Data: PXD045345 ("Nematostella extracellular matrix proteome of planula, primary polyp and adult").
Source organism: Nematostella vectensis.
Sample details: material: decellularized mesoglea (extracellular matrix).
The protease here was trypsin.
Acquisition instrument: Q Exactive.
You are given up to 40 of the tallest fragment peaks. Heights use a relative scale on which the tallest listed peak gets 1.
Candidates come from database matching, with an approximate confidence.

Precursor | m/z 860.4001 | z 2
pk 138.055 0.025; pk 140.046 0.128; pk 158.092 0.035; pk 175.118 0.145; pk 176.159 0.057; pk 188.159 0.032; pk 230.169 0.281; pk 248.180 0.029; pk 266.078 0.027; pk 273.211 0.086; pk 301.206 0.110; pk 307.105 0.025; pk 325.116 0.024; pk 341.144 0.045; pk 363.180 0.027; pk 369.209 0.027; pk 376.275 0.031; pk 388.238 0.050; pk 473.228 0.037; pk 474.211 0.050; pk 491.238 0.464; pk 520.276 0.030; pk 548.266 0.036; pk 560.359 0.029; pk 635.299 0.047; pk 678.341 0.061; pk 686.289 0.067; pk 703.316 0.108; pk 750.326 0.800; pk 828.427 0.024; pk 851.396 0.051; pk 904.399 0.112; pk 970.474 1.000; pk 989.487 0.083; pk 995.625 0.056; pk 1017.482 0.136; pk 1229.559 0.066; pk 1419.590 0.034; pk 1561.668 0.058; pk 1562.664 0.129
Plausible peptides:
#1 (tmt)-ASC(cam)SDPGIPDQGMR (99%)
Modified residues: a TMT 6/10/11-plex tag on the N-terminus and carbamidomethylation on C3
Formula: C66[13C]4H115N20[15N]O25S2
Calculated mass: 1718.7919 Da
Backbone bonds with an ion: 10 of 13
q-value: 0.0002
Precursor neutral mass: 1718.786 Da
Stretches of unproven order: P6-G7, P9-D10, G12-M13
Peak identities: y1-17 (158.092), y1 (175.118), cleaved tag (230.169), a1 (273.211), b1 (301.206), PDQ internal (341.144), y3 (363.180), b2 (388.238), y4-18 (473.228), y4-17 (474.211), y4 (491.238), a3 (520.276), b3 (548.266), b4 (635.299), y6-17 (686.289), y6 (703.316), b5 (750.326), precursor-18^2 (851.396), b7 (904.399), y9 (970.474), a8 (989.487), b8 (1017.482), b10 (1229.559), y13 (1419.590)